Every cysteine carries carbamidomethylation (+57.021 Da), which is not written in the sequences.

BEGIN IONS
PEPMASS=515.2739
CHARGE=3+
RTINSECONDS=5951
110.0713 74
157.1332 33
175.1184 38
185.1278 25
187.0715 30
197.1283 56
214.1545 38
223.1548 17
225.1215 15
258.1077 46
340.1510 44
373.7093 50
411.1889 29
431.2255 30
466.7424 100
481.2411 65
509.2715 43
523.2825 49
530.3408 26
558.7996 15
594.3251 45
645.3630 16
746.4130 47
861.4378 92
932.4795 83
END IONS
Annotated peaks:
m/z 157.1332: AL-CO internal
m/z 175.1184: y1
m/z 185.1278: AL internal
m/z 187.0715: DA internal
m/z 214.1545: a2
m/z 225.1215: b2-NH3
m/z 258.1077: DAA internal
m/z 340.1510: b3-NH3
m/z 373.7093: y6++
m/z 411.1889: b4-NH3
m/z 431.2255: y7++
m/z 466.7424: y8++
m/z 481.2411: b5-H2O
m/z 509.2715: precursor-H2O+++
m/z 523.2825: y9++
m/z 530.3408: y4
m/z 558.7996: y10++
m/z 594.3251: y11++
m/z 645.3630: y5
m/z 746.4130: y6
m/z 861.4378: y7
m/z 932.4795: y8
Call: QLDAALADTDNLKR
ID confidence: 99%
Mods: none | Calculated mass: 1542.8002 Da | Intensity explained: 87% | Bond coverage: 9 of 13 | Protein: Methyl-accepting chemotaxis protein McpS (mcpS, Q88E10)

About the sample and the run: The sample under study is from Pseudomonas putida KT2440. Sample conditions: strain: PaW85 (KT2440 isogenic); material: whole cells; genotype: wild type; medium: M9 glucose + casamino acids; time: mid-log phase. The peptides result from digestion with trypsin. Mass spectrometer: LTQ Orbitrap XL.